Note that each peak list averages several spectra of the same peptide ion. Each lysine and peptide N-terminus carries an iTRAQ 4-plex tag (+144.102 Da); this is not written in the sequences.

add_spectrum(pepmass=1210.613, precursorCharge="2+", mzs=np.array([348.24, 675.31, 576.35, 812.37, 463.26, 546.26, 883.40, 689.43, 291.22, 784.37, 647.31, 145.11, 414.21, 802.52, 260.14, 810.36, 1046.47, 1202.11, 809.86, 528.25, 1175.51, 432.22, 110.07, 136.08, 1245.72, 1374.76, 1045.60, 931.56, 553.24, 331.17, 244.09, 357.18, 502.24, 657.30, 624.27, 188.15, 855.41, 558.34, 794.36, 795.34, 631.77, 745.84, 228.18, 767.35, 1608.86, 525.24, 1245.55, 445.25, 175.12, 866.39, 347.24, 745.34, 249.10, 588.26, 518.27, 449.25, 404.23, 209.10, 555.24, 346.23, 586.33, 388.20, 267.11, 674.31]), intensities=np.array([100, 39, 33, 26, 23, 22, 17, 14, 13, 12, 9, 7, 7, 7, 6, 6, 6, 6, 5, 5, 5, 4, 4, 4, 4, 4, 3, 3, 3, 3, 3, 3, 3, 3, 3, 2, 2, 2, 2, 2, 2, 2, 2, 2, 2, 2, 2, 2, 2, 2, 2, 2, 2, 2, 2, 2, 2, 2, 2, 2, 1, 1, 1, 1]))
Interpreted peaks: 291.22: y1 +K, 348.24: y2 +G, 463.26: y3 +D, 576.35: y4 +L, 689.43: y5 +I, 802.52: y6 +L, 931.56: y7 +E, 1045.60: y8 +N, 1245.72: y10 +SL, 1374.76: y11 +E, 1608.86: y13 +AY, 260.14: b1 +D, 331.17: b2 +A, 432.22: b3 +T, 546.26: b4 +N, 675.31: b5 +E, 812.37: b6 +H, 883.40: b7 +A, 1046.47: b8 +Y, 1175.51: b9 +E, 588.26: b9++, 631.77: b10++ +S, 745.34: b12++ +LN, 809.86: b13++ +E, 445.25: y3-H2O, 558.34: y4-H2O, 414.21: b3-H2O, 528.25: b4-H2O, 657.30: b5-H2O, 794.36: b6-H2O, 795.34: b6-NH3, 404.23: a3, 518.27: a4, 647.31: a5, 784.37: a6, 855.41: a7, 1202.11: precursor-NH3++, 209.10: int(HA), 244.09: int(NE), 249.10: int(EH-H2O), 267.11: int(EH), 357.18: int(LNE), 110.07: imm(H), 136.08: imm(Y), 145.11: whole tag, 745.84: b12++ 13C, 810.36: b13++ 13C
Candidates:
* DATNEHAYESLNELILDGK: almost certain
PTMs: only the fixed ones
Formula: C99[13C]6H166N26[15N]2O37
Cleavages seen: 18 of 18

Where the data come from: The sample was sourced from Plasmodium falciparum. Which fragmentation method? HCD.